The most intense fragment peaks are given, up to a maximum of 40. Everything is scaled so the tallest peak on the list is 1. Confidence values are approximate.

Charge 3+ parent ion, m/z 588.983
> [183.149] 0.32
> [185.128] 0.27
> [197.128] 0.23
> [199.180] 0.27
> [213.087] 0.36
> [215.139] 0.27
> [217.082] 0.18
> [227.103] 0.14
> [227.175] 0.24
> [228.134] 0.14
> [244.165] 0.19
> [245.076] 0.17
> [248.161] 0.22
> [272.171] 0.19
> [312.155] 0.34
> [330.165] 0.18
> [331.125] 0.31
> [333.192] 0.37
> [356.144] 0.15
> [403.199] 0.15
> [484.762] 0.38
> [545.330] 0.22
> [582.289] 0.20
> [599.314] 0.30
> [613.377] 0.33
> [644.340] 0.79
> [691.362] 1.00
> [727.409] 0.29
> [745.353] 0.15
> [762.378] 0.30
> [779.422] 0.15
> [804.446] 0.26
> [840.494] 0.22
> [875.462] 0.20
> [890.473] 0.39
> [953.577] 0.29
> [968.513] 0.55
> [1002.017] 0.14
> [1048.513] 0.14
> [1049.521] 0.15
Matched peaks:
ion	m/z
y5	644.34
y7	890.47
y2	333.19
internal-VPD	312.16
b6	762.38
b5	599.31
b5-17	582.29
b7	875.46
b6-17	745.35
Proposed peptide: KNIENYLFVPDVWK
Estimated probability: 90%
Molecular formula: C85H125N19O22 | Theoretical neutral mass: 1763.9247 Da | Bonds covered: 5 of 13 | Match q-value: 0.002 | Neutral mass: 1763.927 Da

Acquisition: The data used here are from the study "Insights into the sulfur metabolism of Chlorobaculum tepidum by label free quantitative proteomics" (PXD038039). The sample analysed here came from Chlorobaculum tepidum TLS. Experimental condition: material: whole cell lysate; time: 40 hours post incubation. For digestion, trypsin was used. Fragment ions were generated by HCD.